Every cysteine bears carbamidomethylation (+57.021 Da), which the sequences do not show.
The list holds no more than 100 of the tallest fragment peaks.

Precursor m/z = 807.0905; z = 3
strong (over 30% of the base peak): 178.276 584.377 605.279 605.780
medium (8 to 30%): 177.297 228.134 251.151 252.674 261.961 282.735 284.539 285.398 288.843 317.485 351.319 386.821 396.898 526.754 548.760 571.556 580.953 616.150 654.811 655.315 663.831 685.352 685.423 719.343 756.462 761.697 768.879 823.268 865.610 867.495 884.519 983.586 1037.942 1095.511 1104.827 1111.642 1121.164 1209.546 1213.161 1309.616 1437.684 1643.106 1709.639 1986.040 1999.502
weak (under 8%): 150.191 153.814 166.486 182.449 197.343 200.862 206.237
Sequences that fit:
- LHERVDSEENVQVQATPAVK(ac)K - 0.35
- something unlisted - 0.65
Labelled peaks: 251.15 is b(2), 584.38 is y(5), 605.28 is b(10)++, 605.78 is b(10)++ isotope, 654.81 is b(11)++, 655.32 is b(11)++ isotope, 685.42 is y(6), 756.46 is y(7), 867.50 is y(8)-NH3, 884.52 is y(8), 983.59 is y(9), 1095.51 is b(9), 1111.64 is y(10), 1209.55 is b(10)

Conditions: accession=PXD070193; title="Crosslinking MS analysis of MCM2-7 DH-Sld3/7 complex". In terms of species, the sample is from Saccharomyces cerevisiae. The sample: run type: fraction series; material: purified MCM2-7 double hexamer-Sld3/Sld7 protein complex; treatment: BS3 crosslinking; dose: 5 mM BS3; extract: tryptic peptides, size exclusion enriched crosslinked peptides; fraction: SEC fraction 8. The proteins had been digested by trypsin. Which instrument? Orbitrap Fusion Lumos.